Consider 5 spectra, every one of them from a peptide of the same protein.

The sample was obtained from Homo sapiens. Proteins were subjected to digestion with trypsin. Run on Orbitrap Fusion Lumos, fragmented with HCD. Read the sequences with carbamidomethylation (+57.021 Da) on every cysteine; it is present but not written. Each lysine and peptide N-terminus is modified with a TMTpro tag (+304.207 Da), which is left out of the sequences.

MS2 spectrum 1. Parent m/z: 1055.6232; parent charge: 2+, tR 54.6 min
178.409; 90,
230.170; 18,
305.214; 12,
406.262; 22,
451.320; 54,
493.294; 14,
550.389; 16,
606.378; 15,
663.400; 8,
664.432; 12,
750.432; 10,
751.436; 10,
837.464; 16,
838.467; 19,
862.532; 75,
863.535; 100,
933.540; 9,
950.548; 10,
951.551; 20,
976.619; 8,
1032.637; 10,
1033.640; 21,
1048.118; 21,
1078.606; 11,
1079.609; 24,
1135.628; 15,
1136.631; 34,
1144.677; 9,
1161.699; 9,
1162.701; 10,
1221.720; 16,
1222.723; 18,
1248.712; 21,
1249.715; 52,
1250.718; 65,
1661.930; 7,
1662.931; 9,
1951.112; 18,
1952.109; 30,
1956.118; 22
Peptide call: TSLGSSIQGLPTNVK, 0.99
Fragment matches: 305.214 (whole tag); 406.262 (b_1); 451.320 (y_1); 493.294 (b_2); 550.389 (y_2); 606.378 (b_3); 663.400 (b_4); 664.432 (y_3); 750.432 (b_5); 837.464 (b_6); 862.532 (y_5); 950.548 (b_7); 1032.637 (y_7); 1078.606 (b_8); 1135.628 (b_9); 1248.712 (b_10)

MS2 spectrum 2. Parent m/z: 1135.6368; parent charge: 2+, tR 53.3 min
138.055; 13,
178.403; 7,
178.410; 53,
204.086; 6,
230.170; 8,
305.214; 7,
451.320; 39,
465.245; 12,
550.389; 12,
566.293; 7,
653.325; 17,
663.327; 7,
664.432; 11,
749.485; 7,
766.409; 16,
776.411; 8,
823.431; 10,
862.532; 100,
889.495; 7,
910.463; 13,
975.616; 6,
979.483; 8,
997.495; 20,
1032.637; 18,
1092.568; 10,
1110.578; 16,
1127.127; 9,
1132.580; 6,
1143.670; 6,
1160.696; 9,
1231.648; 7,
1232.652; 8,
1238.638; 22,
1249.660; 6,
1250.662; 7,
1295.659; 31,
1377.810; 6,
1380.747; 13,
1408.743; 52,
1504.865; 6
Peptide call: CTSLGSSIQGLPTNVK, 0.99
Fragment matches: 305.214 (whole tag); 451.320 (y_1); 465.245 (b_1); 550.389 (y_2); 566.293 (b_2); 653.325 (b_3); 664.432 (y_3); 766.409 (b_4); 823.431 (b_5); 862.532 (y_5); 910.463 (b_6); 975.616 (y_6); 979.483 (b_7-H2O); 997.495 (b_7); 1032.637 (y_7); 1092.568 (b_8-H2O); 1110.578 (b_8); 1127.127 (precursor-NH3(2+)); 1143.670 (y_8-NH3); 1160.696 (y_8); 1238.638 (b_9); 1295.659 (b_10); 1380.747 (a_11); 1408.743 (b_11); 1504.865 (y_12)

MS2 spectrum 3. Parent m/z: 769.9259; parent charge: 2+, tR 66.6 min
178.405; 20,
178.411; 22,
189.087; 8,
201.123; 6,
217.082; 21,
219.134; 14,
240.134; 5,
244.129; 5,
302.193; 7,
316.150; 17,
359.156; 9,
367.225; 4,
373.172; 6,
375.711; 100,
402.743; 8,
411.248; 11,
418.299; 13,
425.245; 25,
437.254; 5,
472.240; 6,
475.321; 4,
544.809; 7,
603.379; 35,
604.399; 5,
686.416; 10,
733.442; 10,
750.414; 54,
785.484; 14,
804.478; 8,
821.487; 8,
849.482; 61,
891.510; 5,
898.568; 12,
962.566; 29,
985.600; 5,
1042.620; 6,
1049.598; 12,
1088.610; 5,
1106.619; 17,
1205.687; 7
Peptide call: LGQM[Oxidation]VLSGVDTV, 0.99
Fragment matches: 189.087 (int DT-CO); 201.123 (y_2-H2O); 217.082 (int DT); 219.134 (y_2); 244.129 (int SGV); 316.150 (y_3-H2O); 359.156 (int SGVD); 373.172 (int GVDT); 418.299 (b_1); 472.240 (y_5-H2O); 475.321 (b_2); 603.379 (b_3); 686.416 (b_4-CH4SO); 750.414 (b_4); 785.484 (b_5-CH4SO); 821.487 (a_5); 849.482 (b_5); 898.568 (b_6-CH4SO); 962.566 (b_6); 985.600 (b_7-CH4SO); 1042.620 (b_8-CH4SO); 1049.598 (b_7); 1088.610 (b_8-H2O); 1106.619 (b_8); 1205.687 (b_9)

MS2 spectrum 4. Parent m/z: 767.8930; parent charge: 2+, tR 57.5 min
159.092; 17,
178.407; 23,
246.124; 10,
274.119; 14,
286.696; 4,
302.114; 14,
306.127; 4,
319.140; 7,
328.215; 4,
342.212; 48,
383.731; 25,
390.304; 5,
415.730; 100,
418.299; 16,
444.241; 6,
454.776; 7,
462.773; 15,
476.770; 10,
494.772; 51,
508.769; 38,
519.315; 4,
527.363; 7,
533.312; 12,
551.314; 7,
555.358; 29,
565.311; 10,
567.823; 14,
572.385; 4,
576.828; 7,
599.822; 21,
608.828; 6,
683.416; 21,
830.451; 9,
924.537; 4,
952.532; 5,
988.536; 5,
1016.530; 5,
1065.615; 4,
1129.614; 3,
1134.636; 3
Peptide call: LHQM[Oxidation]WLSWN, 0.99
Fragment matches: 159.092 (immonium W); 246.124 (int SW-CO); 274.119 (int SW); 302.114 (y_2-NH3); 319.140 (y_2); 390.304 (a_1); 415.730 (b_4(2+)); 418.299 (b_1); 508.769 (b_5(2+)); 527.363 (a_2); 555.358 (b_2); 565.311 (b_6(2+)); 599.822 (b_7-H2O(2+)); 608.828 (b_7(2+)); 683.416 (b_3); 830.451 (b_4); 952.532 (b_5-CH4SO); 988.536 (a_5); 1016.530 (b_5); 1065.615 (b_6-CH4SO); 1129.614 (b_6)

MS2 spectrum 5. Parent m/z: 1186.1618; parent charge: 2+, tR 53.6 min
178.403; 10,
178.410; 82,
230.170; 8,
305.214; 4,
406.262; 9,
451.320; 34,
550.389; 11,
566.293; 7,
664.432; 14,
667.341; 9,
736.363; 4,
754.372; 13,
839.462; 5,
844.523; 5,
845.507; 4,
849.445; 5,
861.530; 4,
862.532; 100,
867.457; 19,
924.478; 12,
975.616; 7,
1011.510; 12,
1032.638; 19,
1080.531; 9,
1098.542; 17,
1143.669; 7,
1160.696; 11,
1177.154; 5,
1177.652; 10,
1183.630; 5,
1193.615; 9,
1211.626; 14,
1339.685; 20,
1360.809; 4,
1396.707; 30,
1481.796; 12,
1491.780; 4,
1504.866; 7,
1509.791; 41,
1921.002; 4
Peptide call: TCTSLGSSIQGLPTNVK, 0.99
Fragment matches: 305.214 (whole tag); 406.262 (b_1); 451.320 (y_1); 550.389 (y_2); 566.293 (b_2); 664.432 (y_3); 667.341 (b_3); 736.363 (b_4-H2O); 754.372 (b_4); 839.462 (a_5); 844.523 (y_5-H2O); 845.507 (y_5-NH3); 849.445 (b_5-H2O); 862.532 (y_5); 867.457 (b_5); 924.478 (b_6); 975.616 (y_6); 1011.510 (b_7); 1032.638 (y_7); 1080.531 (b_8-H2O); 1098.542 (b_8); 1143.669 (y_8-NH3); 1160.696 (y_8); 1177.154 (precursor-H2O(2+)); 1177.652 (precursor-NH3(2+)); 1183.630 (a_9); 1193.615 (b_9-H2O); 1211.626 (b_9); 1339.685 (b_10); 1360.809 (y_10); 1396.707 (b_11); 1481.796 (a_12); 1491.780 (b_12-H2O); 1504.866 (y_12); 1509.791 (b_12); 1921.002 (b_16)

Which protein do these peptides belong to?
Perilipin-3 (PLIN3, O60664).

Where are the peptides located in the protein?
LGQMVLSGVDTV (181-192), LHQMWLSWN (297-305), TCTSLGSSIQGLPTNVK (340-356), CTSLGSSIQGLPTNVK (341-356), TSLGSSIQGLPTNVK (342-356).

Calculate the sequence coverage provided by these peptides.
The coverage comes to 38 of 434 residues, or 9%.